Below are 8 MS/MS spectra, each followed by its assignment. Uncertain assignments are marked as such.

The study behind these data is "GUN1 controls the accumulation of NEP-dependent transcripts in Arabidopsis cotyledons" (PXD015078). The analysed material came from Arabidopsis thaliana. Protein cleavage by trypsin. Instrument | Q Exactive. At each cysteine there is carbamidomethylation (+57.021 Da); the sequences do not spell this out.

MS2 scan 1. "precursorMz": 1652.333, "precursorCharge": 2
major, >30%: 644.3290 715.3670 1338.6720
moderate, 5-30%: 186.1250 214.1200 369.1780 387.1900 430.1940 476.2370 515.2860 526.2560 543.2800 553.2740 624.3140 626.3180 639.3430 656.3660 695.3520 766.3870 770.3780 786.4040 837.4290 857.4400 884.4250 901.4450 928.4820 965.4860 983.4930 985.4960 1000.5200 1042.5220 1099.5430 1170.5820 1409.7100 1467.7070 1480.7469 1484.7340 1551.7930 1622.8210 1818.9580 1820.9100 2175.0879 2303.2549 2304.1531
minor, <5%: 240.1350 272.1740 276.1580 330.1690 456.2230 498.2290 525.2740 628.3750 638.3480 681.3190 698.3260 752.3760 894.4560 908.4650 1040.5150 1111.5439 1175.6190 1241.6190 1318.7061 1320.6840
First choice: NVTDLIMNVGAGGGGGAPVAAAAPAAGGGAAAAPAAEEK picked at isotope +1
Estimated confidence: 99%
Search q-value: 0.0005
Protein: Large ribosomal subunit protein P1w (RPP1A, Q8LCW9)
Organism: Arabidopsis thaliana
Order not fixed by the main ion series: N1-V2, T3-D4, M7-N8, G10-A11, G12-A17, P18-V19, P34-A35, A36-E37, E38-K39
Assigned peaks: [(276.1580, "y2"), (476.2370, "y4"), (644.3290, "y6"), (715.3670, "y7"), (786.4040, "y8"), (857.4400, "y9"), (928.4820, "y10"), (985.4960, "y11"), (1042.5220, "y12"), (1099.5430, "y13"), (1170.5820, "y14"), (1241.6190, "y15"), (1338.6720, "y16"), (1409.7100, "y17"), (1480.7469, "y18"), (1551.7930, "y19"), (1622.8210, "y20"), (1818.9580, "y22"), (2175.0879, "y28"), (214.1200, "b2"), (430.1940, "b4"), (543.2800, "b5"), (656.3660, "b6"), (901.4450, "b8"), (1000.5200, "b9"), (1484.7340, "b17"), (387.1900, "y3-H2O"), (626.3180, "y6-H2O"), (965.4860, "y24-NH3++"), (525.2740, "b5-H2O"), (526.2560, "b5-NH3"), (638.3480, "b6-H2O"), (639.3430, "b6-NH3"), (770.3780, "b7-NH3"), (884.4250, "b8-NH3"), (983.4930, "b9-NH3"), (1040.5150, "b10-NH3"), (1111.5439, "b11-NH3"), (1467.7070, "b17-NH3"), (186.1250, "a2"), (515.2860, "a5"), (240.1350, "AAP internal"), (330.1690, "TDL internal"), (369.1780, "PAAE internal")]

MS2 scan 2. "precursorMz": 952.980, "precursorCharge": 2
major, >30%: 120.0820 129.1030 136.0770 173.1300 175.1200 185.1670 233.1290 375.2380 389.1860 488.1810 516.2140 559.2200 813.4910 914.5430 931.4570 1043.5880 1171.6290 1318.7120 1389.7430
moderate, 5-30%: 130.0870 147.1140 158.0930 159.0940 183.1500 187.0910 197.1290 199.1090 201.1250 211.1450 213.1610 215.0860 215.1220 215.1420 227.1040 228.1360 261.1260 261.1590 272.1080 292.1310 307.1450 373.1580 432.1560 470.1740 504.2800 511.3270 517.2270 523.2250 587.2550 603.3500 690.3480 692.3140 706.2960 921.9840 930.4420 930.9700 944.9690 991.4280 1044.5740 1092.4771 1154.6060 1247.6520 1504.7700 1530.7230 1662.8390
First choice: M(+15.99)IGT(-18.01)DAFQETPIVEVTR
Estimated confidence: 75%
Competing matches: M(+15.99)IGTD(-18.01)AFQETPIVEVTR [15%]
Assigned peaks (top candidate): [(175.1200, "y1"), (375.2380, "y3"), (504.2800, "y4"), (603.3500, "y5"), (813.4910, "y7"), (914.5430, "y8"), (1043.5880, "y9"), (1171.6290, "y10"), (1318.7120, "y11"), (1389.7430, "y12"), (1504.7700, "y13"), (261.1260, "b2"), (516.2140, "b5"), (587.2550, "b6"), (991.4280, "b9"), (1092.4771, "b10"), (1530.7230, "b14"), (158.0930, "y1-NH3"), (1154.6060, "y10-NH3"), (197.1290, "b2-CH4SO"), (233.1290, "a2"), (173.1300, "VT-CO internal"), (183.1500, "PI-CO internal"), (185.1670, "IV-CO internal"), (199.1090, "TP internal"), (201.1250, "VT internal"), (211.1450, "PI internal"), (213.1610, "IV internal"), (120.0820, "Imm-F")]

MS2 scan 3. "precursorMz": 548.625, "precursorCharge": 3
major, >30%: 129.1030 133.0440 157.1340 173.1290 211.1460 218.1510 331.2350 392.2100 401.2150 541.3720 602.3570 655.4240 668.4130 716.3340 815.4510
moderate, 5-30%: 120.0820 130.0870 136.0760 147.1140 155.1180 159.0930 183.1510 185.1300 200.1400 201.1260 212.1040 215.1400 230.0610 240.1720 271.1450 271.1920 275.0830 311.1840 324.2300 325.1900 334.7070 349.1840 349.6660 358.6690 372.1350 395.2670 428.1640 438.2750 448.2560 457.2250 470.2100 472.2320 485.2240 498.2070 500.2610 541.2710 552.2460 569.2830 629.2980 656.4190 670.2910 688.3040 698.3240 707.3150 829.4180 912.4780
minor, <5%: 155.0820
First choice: M(+15.99)KE(-18.01)LESICNPIIAK
Estimated confidence: 60%
Competing matches: M(+15.99)KELE(-18.01)SICNPIIAK [25%]; another sequence or form [15%]
Assigned peaks (top candidate): [(147.1140, "y1"), (218.1510, "y2"), (331.2350, "y3"), (541.3720, "y5"), (271.1920, "y5++"), (655.4240, "y6"), (815.4510, "y7"), (500.2610, "b4"), (629.2980, "b5"), (716.3340, "b6"), (358.6690, "b6++"), (829.4180, "b7"), (552.2460, "b9++"), (129.1030, "y1-H2O"), (130.0870, "y1-NH3"), (200.1400, "y2-H2O"), (201.1260, "y2-NH3"), (698.3240, "b6-H2O"), (349.6660, "b6-H2O++"), (324.2300, "PII internal"), (325.1900, "NPI internal"), (372.1350, "CNP internal"), (395.2670, "PIIA internal"), (438.2750, "NPII internal"), (485.2240, "ICNP internal"), (133.0440, "Imm-C(cam)")]

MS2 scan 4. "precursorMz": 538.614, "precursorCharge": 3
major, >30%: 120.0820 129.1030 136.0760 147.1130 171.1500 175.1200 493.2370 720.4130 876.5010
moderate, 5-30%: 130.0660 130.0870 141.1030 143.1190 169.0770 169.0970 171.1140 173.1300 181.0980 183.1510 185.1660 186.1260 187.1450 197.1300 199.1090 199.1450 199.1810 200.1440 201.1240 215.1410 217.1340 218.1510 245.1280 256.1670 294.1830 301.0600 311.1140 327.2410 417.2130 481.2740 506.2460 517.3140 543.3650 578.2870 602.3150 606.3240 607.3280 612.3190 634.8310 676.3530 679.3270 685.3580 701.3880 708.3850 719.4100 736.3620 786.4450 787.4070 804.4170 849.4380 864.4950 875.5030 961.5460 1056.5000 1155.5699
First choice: FPTLVS(+27.99)HQESLEAK
Estimated confidence: 85%
Competing matches: another sequence or form [15%]
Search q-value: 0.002
Protein: Large ribosomal subunit protein uL1y (RPL10AB, P59230)
Organism: Arabidopsis thaliana
Order not fixed by the main ion series: F1-P2, S6-H7, E9-E12
Assigned peaks: [(147.1130, "y1"), (218.1510, "y2"), (676.3530, "y6"), (804.4170, "y7"), (1056.5000, "y9"), (1155.5699, "y10"), (578.2870, "y10++"), (634.8310, "y11++"), (685.3580, "y12++"), (245.1280, "b2"), (129.1030, "y1-H2O"), (130.0870, "y1-NH3"), (201.1240, "y2-NH3"), (217.1340, "a2"), (120.0820, "Imm-F")]

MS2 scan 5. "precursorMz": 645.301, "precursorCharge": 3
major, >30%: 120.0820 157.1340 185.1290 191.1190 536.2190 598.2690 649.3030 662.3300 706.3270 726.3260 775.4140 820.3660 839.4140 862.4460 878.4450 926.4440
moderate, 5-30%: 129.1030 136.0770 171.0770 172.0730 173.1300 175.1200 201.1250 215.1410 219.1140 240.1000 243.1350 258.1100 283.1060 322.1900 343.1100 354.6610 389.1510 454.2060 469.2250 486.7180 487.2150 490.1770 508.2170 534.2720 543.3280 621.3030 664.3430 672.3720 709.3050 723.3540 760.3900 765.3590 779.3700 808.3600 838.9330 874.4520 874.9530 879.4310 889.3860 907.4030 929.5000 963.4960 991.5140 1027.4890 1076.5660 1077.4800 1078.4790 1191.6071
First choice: MAATFVGNS(+27.99)TSIQEM(+15.99)FR
Estimated confidence: 30%
Competing matches: (+27.99)-MAATFVGNSTSIQEM(+15.99)FR [20%]; MAAT(+27.99)FVGNSTSIQEM(+15.99)FR [20%]; another sequence or form [30%]
Assigned peaks (top candidate): [(175.1200, "y1"), (322.1900, "y2"), (469.2250, "y3"), (598.2690, "y4"), (726.3260, "y5"), (839.4140, "y6"), (926.4440, "y7"), (1027.4890, "y8"), (621.3030, "b6"), (907.4030, "b9"), (534.2720, "y4-CH4SO"), (662.3300, "y5-CH4SO"), (709.3050, "y5-NH3"), (354.6610, "y5-H2O++"), (775.4140, "y6-CH4SO"), (862.4460, "y7-CH4SO"), (963.4960, "y8-CH4SO"), (889.3860, "b9-H2O"), (1077.4800, "b11-H2O"), (120.0820, "Imm-F"), (1078.4790, "b11-H2O 13C")]

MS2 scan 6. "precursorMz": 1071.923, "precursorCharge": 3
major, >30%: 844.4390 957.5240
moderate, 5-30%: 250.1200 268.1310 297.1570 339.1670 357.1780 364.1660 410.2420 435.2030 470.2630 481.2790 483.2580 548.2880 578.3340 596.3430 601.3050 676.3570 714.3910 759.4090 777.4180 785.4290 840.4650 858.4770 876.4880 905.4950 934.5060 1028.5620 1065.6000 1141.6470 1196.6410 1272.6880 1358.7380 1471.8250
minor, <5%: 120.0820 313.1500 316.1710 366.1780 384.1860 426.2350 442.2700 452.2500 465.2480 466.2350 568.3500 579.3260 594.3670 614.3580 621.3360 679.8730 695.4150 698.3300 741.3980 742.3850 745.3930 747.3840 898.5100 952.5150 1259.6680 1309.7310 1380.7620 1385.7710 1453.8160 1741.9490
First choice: SIGSVGLYVPGGTAVLPSTALMLAIPAQIAGCK picked at isotope +1
Estimated confidence: 99%
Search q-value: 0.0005
Order not fixed by the main ion series: S1-L7, P10-A14, P17-A20, A27-Q28, G31-K33
Assigned peaks: [(364.1660, "y3"), (435.2030, "y4"), (548.2880, "y5"), (747.3840, "y7"), (844.4390, "y8"), (957.5240, "y9"), (1028.5620, "y10"), (1141.6470, "y11"), (1272.6880, "y12"), (1385.7710, "y13"), (1741.9490, "y17"), (614.3580, "b7"), (777.4180, "b8"), (876.4880, "b9"), (1259.6680, "b14"), (1358.7380, "b15"), (1471.8250, "b16"), (426.2350, "b5-H2O"), (483.2580, "b6-H2O"), (596.3430, "b7-H2O"), (759.4090, "b8-H2O"), (858.4770, "b9-H2O"), (1453.8160, "b16-H2O"), (297.1570, "PAQ internal"), (313.1500, "PGGT internal"), (316.1710, "ALM internal"), (357.1780, "PSTA internal"), (410.2420, "IPAQ internal"), (470.2630, "PSTAL internal"), (481.2790, "PAQIA internal"), (601.3050, "PSTALM internal")]

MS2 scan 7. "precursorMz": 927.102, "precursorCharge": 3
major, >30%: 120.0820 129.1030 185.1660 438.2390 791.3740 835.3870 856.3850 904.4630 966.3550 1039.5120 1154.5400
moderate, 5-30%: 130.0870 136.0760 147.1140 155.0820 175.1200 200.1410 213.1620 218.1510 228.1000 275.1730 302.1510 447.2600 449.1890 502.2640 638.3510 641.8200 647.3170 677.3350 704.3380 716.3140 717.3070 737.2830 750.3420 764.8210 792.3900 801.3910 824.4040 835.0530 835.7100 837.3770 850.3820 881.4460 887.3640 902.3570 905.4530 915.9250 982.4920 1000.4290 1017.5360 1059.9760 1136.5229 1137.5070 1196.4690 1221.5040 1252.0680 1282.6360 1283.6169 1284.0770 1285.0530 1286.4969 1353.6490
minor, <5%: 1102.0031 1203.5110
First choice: VIPGFM(+15.99)CQGGDFTAKN(+0.98)GTGGESIYGAK
Estimated confidence: 90%
Competing matches: VIP(+15.99)GFMCQGGDFTAKN(+0.98)GTGGESIYGAK [10%]
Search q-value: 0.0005
Protein: Peptidyl-prolyl cis-trans isomerase CYP18-4 (CYP18-4, Q42406)
Organism: Arabidopsis thaliana
Order not fixed by the main ion series: V1-I2, P3-M6, C7-Q8, G9-D11, F12-T13, G20-E21, S22-I23
Assigned peaks (top candidate): [(147.1140, "y1"), (218.1510, "y2"), (275.1730, "y3"), (438.2390, "y4"), (638.3510, "y6"), (824.4040, "y8"), (881.4460, "y9"), (982.4920, "y10"), (1039.5120, "y11"), (1154.5400, "y12"), (1282.6360, "y13"), (641.8200, "y13++"), (1353.6490, "y14"), (677.3350, "y14++"), (801.3910, "y16++"), (915.9250, "y19++"), (1059.9760, "y21++"), (1284.0770, "y25++"), (856.3850, "y25+++"), (213.1620, "b2"), (129.1030, "y1-H2O"), (130.0870, "y1-NH3"), (200.1410, "y2-H2O"), (1136.5229, "y12-H2O"), (1137.5070, "y12-NH3"), (792.3900, "y16-H2O++"), (850.3820, "y17-NH3++"), (1252.0680, "y25-CH4SO++"), (185.1660, "a2"), (155.0820, "PG internal"), (302.1510, "PGF internal"), (449.1890, "PGFM(+15.99) internal"), (737.2830, "PGFM(+15.99)CQ internal"), (120.0820, "Imm-F"), (136.0760, "Imm-Y")]

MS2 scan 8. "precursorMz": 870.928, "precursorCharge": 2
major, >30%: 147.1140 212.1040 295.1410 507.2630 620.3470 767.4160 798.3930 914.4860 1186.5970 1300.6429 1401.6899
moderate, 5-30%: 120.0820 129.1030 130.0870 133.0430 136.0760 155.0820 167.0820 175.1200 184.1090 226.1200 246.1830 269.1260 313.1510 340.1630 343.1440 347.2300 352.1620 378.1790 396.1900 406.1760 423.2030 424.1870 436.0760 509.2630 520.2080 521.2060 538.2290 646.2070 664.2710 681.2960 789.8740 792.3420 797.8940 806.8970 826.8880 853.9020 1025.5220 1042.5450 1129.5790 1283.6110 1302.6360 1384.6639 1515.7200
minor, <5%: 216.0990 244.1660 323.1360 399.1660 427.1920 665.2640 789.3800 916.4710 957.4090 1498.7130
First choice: AGPNTNGSQFFICTVK
Estimated confidence: 99%
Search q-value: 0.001
Order not fixed by the main ion series: A1-G2
Assigned peaks: [(147.1140, "y1"), (246.1830, "y2"), (347.2300, "y3"), (507.2630, "y4"), (620.3470, "y5"), (767.4160, "y6"), (914.4860, "y7"), (1042.5450, "y8"), (1129.5790, "y9"), (1186.5970, "y10"), (1300.6429, "y11"), (1401.6899, "y12"), (806.8970, "y14++"), (226.1200, "b3"), (340.1630, "b4"), (129.1030, "y1-H2O"), (130.0870, "y1-NH3"), (1025.5220, "y8-NH3"), (1283.6110, "y11-NH3"), (1384.6639, "y12-NH3"), (1498.7130, "y13-NH3"), (797.8940, "y14-H2O++"), (826.8880, "y15-NH3++"), (323.1360, "b4-NH3"), (423.2030, "b5-H2O"), (424.1870, "b5-NH3"), (538.2290, "b6-NH3"), (681.2960, "b8-H2O"), (957.4090, "b10-NH3"), (155.0820, "GP internal"), (184.1090, "PN-CO internal"), (212.1040, "PN internal"), (216.0990, "NT internal"), (269.1260, "GPN internal"), (295.1410, "PNT-H2O internal"), (313.1510, "PNT internal"), (120.0820, "Imm-F"), (133.0430, "Imm-C(cam)"), (798.3930, "y14-H2O++ 13C")]